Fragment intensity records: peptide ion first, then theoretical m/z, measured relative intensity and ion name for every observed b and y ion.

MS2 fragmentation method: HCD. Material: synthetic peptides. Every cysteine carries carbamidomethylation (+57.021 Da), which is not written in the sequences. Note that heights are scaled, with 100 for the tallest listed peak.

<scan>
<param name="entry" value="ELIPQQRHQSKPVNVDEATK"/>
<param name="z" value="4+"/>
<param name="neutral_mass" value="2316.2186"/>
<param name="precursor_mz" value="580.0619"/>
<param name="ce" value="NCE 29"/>
<msms>
<p mz="147.113" abundance="3" assignment="y1"/>
<p mz="243.134" abundance="17" assignment="b2"/>
<p mz="248.160" abundance="2" assignment="y2"/>
<p mz="319.198" abundance="1" assignment="y3"/>
<p mz="356.218" abundance="2" assignment="b3"/>
<p mz="448.240" abundance="3" assignment="y4"/>
<p mz="449.249" abundance="1" assignment="b11^3"/>
<p mz="486.753" abundance="4" assignment="y9^2"/>
<p mz="536.953" abundance="1" assignment="y14^3"/>
<p mz="563.267" abundance="4" assignment="y5"/>
<p mz="579.639" abundance="3" assignment="y15^3"/>
<p mz="594.317" abundance="2" assignment="y11^2"/>
<p mz="622.326" abundance="3" assignment="y16^3"/>
<p mz="654.677" abundance="100" assignment="y17^3"/>
<p mz="662.336" abundance="2" assignment="y6"/>
<p mz="692.371" abundance="16" assignment="y18^3"/>
<p mz="730.066" abundance="1" assignment="y19^3"/>
<p mz="776.378" abundance="3" assignment="y7"/>
<p mz="868.956" abundance="1" assignment="y15^2"/>
<p mz="875.447" abundance="1" assignment="y8"/>
<p mz="932.985" abundance="1" assignment="y16^2"/>
<p mz="972.500" abundance="8" assignment="y9"/>
<p mz="981.511" abundance="1" assignment="y17^2"/>
</msms>
</scan>

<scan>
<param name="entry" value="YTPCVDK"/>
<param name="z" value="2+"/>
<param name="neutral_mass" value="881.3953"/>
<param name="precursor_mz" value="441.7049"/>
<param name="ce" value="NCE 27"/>
<msms>
<p mz="147.113" abundance="2" assignment="y1"/>
<p mz="262.140" abundance="1" assignment="y2"/>
<p mz="265.118" abundance="24" assignment="b2"/>
<p mz="309.649" abundance="35" assignment="y5^2"/>
<p mz="360.173" abundance="2" assignment="y6^2"/>
<p mz="361.208" abundance="4" assignment="y3"/>
<p mz="521.239" abundance="5" assignment="y4"/>
<p mz="618.292" abundance="100" assignment="y5"/>
<p mz="621.270" abundance="1" assignment="b5"/>
<p mz="719.339" abundance="6" assignment="y6"/>
</msms>
</scan>

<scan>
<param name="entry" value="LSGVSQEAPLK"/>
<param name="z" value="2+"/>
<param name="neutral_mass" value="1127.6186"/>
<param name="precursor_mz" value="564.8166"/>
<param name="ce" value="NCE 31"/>
<msms>
<p mz="147.113" abundance="38" assignment="y1"/>
<p mz="201.123" abundance="65" assignment="b2"/>
<p mz="258.145" abundance="22" assignment="b3"/>
<p mz="357.250" abundance="40" assignment="y3"/>
<p mz="386.714" abundance="7" assignment="y7^2"/>
<p mz="428.287" abundance="15" assignment="y4"/>
<p mz="508.275" abundance="7" assignment="y10^2"/>
<p mz="557.329" abundance="11" assignment="y5"/>
<p mz="685.388" abundance="17" assignment="y6"/>
<p mz="701.346" abundance="13" assignment="b7"/>
<p mz="772.420" abundance="100" assignment="y7"/>
<p mz="871.488" abundance="16" assignment="y8"/>
<p mz="928.510" abundance="65" assignment="y9"/>
<p mz="1015.542" abundance="57" assignment="y10"/>
</msms>
</scan>

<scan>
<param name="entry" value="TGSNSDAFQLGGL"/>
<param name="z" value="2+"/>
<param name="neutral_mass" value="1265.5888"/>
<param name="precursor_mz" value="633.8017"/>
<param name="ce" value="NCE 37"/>
<msms>
<p mz="132.102" abundance="100" assignment="y1"/>
<p mz="159.076" abundance="11" assignment="b2"/>
<p mz="189.123" abundance="98" assignment="y2"/>
<p mz="246.145" abundance="47" assignment="y3"/>
<p mz="359.229" abundance="19" assignment="y4"/>
<p mz="633.247" abundance="32" assignment="b7"/>
<p mz="908.374" abundance="13" assignment="b9"/>
</msms>
</scan>

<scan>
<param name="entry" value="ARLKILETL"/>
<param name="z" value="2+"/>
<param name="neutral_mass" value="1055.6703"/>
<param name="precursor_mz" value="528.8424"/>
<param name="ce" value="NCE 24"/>
<msms>
<p mz="132.102" abundance="9" assignment="y1"/>
<p mz="228.146" abundance="4" assignment="b2"/>
<p mz="233.150" abundance="55" assignment="y2"/>
<p mz="341.230" abundance="1" assignment="b3"/>
<p mz="348.250" abundance="4" assignment="b6^2"/>
<p mz="362.192" abundance="10" assignment="y3"/>
<p mz="412.771" abundance="38" assignment="b7^2"/>
<p mz="463.295" abundance="100" assignment="b8^2"/>
<p mz="469.325" abundance="12" assignment="b4"/>
<p mz="475.276" abundance="6" assignment="y4"/>
<p mz="582.409" abundance="23" assignment="b5"/>
<p mz="588.360" abundance="2" assignment="y5"/>
<p mz="695.493" abundance="33" assignment="b6"/>
<p mz="716.455" abundance="1" assignment="y6"/>
<p mz="824.535" abundance="52" assignment="b7"/>
<p mz="829.539" abundance="3" assignment="y7"/>
<p mz="925.583" abundance="2" assignment="b8"/>
</msms>
</scan>

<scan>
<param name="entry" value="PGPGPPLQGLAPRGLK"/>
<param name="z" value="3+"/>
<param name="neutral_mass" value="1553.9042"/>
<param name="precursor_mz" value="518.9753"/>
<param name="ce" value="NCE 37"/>
<msms>
<p mz="147.113" abundance="23" assignment="y1"/>
<p mz="155.081" abundance="20" assignment="b2"/>
<p mz="252.134" abundance="31" assignment="b3"/>
<p mz="285.690" abundance="7" assignment="y5^2"/>
<p mz="309.156" abundance="9" assignment="b4"/>
<p mz="321.208" abundance="6" assignment="y6^2"/>
<p mz="377.750" abundance="4" assignment="y7^2"/>
<p mz="406.208" abundance="100" assignment="b5"/>
<p mz="406.261" abundance="5" assignment="y8^2"/>
<p mz="503.261" abundance="5" assignment="b6"/>
<p mz="570.372" abundance="62" assignment="y5"/>
<p mz="575.359" abundance="8" assignment="y11^2"/>
<p mz="616.345" abundance="42" assignment="b7"/>
<p mz="623.885" abundance="6" assignment="y12^2"/>
<p mz="641.409" abundance="53" assignment="y6"/>
<p mz="652.396" abundance="17" assignment="y13^2"/>
<p mz="729.433" abundance="13" assignment="y15^2"/>
<p mz="754.493" abundance="17" assignment="y7"/>
<p mz="801.425" abundance="30" assignment="b9"/>
<p mz="811.515" abundance="75" assignment="y8"/>
<p mz="914.509" abundance="7" assignment="b10"/>
<p mz="939.573" abundance="18" assignment="y9"/>
</msms>
</scan>

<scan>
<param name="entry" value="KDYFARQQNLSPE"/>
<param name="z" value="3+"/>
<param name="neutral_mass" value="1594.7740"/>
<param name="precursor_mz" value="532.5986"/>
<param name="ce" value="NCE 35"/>
<msms>
<p mz="148.060" abundance="12" assignment="y1"/>
<p mz="244.129" abundance="4" assignment="b2"/>
<p mz="245.113" abundance="100" assignment="y2"/>
<p mz="332.145" abundance="3" assignment="y3"/>
<p mz="391.203" abundance="1" assignment="b6^2"/>
<p mz="407.193" abundance="2" assignment="b3"/>
<p mz="455.233" abundance="1" assignment="b7^2"/>
<p mz="486.249" abundance="1" assignment="y8^2"/>
<p mz="519.262" abundance="5" assignment="b8^2"/>
<p mz="554.261" abundance="2" assignment="b4"/>
<p mz="559.272" abundance="2" assignment="y5"/>
<p mz="576.283" abundance="21" assignment="b9^2"/>
<p mz="625.298" abundance="1" assignment="b5"/>
<p mz="632.825" abundance="7" assignment="b10^2"/>
<p mz="676.341" abundance="10" assignment="b11^2"/>
<p mz="676.833" abundance="6" assignment="y11^2"/>
<p mz="781.399" abundance="2" assignment="b6"/>
<p mz="1037.516" abundance="1" assignment="b8"/>
<p mz="1151.559" abundance="2" assignment="b9"/>
</msms>
</scan>

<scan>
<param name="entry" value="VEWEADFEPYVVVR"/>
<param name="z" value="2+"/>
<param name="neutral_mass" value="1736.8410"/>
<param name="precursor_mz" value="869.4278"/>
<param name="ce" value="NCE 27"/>
<msms>
<p mz="175.119" abundance="8" assignment="y1"/>
<p mz="229.118" abundance="24" assignment="b2"/>
<p mz="274.187" abundance="8" assignment="y2"/>
<p mz="373.256" abundance="19" assignment="y3"/>
<p mz="415.198" abundance="22" assignment="b3"/>
<p mz="472.324" abundance="4" assignment="y4"/>
<p mz="544.240" abundance="20" assignment="b4"/>
<p mz="615.277" abundance="7" assignment="b5"/>
<p mz="635.388" abundance="2" assignment="y5"/>
<p mz="730.304" abundance="8" assignment="b6"/>
<p mz="732.440" abundance="100" assignment="y6"/>
<p mz="755.372" abundance="14" assignment="y12^2"/>
<p mz="861.483" abundance="49" assignment="y7"/>
<p mz="877.373" abundance="6" assignment="b7"/>
<p mz="1006.415" abundance="6" assignment="b8"/>
<p mz="1008.551" abundance="50" assignment="y8"/>
<p mz="1123.578" abundance="65" assignment="y9"/>
<p mz="1194.615" abundance="85" assignment="y10"/>
<p mz="1266.531" abundance="1" assignment="b10"/>
<p mz="1323.658" abundance="38" assignment="y11"/>
<p mz="1365.600" abundance="1" assignment="b11"/>
<p mz="1464.668" abundance="1" assignment="b12"/>
<p mz="1509.737" abundance="14" assignment="y12"/>
<p mz="1638.780" abundance="1" assignment="y13"/>
</msms>
</scan>

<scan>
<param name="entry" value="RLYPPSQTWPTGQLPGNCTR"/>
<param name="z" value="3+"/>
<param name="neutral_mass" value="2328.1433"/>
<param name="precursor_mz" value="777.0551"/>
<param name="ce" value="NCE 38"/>
<msms>
<p mz="175.119" abundance="25" assignment="y1"/>
<p mz="217.132" abundance="3" assignment="b3^2"/>
<p mz="270.192" abundance="4" assignment="b2"/>
<p mz="276.167" abundance="2" assignment="y2"/>
<p mz="352.661" abundance="10" assignment="y6^2"/>
<p mz="433.256" abundance="40" assignment="b3"/>
<p mz="550.240" abundance="3" assignment="y4"/>
<p mz="607.262" abundance="11" assignment="y5"/>
<p mz="704.314" abundance="100" assignment="y6"/>
<p mz="714.393" abundance="8" assignment="b6"/>
<p mz="817.398" abundance="21" assignment="y7"/>
<p mz="842.452" abundance="11" assignment="b7"/>
<p mz="943.500" abundance="28" assignment="b8"/>
<p mz="945.457" abundance="8" assignment="y8"/>
<p mz="1002.479" abundance="14" assignment="y9"/>
<p mz="1103.526" abundance="11" assignment="y10"/>
<p mz="1129.579" abundance="16" assignment="b9"/>
<p mz="1200.579" abundance="47" assignment="y11"/>
</msms>
</scan>

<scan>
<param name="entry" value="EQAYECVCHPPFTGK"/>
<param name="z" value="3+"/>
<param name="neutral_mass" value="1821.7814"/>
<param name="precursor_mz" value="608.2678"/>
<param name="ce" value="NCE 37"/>
<msms>
<p mz="147.113" abundance="26" assignment="y1"/>
<p mz="204.134" abundance="14" assignment="y2"/>
<p mz="258.108" abundance="8" assignment="b2"/>
<p mz="305.182" abundance="16" assignment="y3"/>
<p mz="329.146" abundance="2" assignment="b3"/>
<p mz="452.250" abundance="4" assignment="y4"/>
<p mz="472.226" abundance="5" assignment="y8^2"/>
<p mz="549.303" abundance="16" assignment="y5"/>
<p mz="601.776" abundance="9" assignment="y10^2"/>
<p mz="646.356" abundance="100" assignment="y6"/>
<p mz="666.297" abundance="8" assignment="y11^2"/>
<p mz="747.829" abundance="5" assignment="y12^2"/>
<p mz="783.415" abundance="6" assignment="y7"/>
<p mz="943.445" abundance="12" assignment="y8"/>
<p mz="1202.545" abundance="5" assignment="y10"/>
<p mz="1331.587" abundance="3" assignment="y11"/>
</msms>
</scan>

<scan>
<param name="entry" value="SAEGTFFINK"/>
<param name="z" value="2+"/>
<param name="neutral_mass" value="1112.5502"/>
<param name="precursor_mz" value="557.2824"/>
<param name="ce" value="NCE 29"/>
<msms>
<p mz="147.113" abundance="12" assignment="y1"/>
<p mz="159.076" abundance="100" assignment="b2"/>
<p mz="261.156" abundance="47" assignment="y2"/>
<p mz="288.119" abundance="14" assignment="b3"/>
<p mz="334.692" abundance="2" assignment="y5^2"/>
<p mz="345.140" abundance="4" assignment="b4"/>
<p mz="374.240" abundance="35" assignment="y3"/>
<p mz="385.216" abundance="1" assignment="y6^2"/>
<p mz="446.188" abundance="1" assignment="b5"/>
<p mz="521.308" abundance="40" assignment="y4"/>
<p mz="668.377" abundance="32" assignment="y5"/>
<p mz="769.424" abundance="15" assignment="y6"/>
<p mz="826.446" abundance="83" assignment="y7"/>
<p mz="955.488" abundance="75" assignment="y8"/>
<p mz="1026.526" abundance="4" assignment="y9"/>
</msms>
</scan>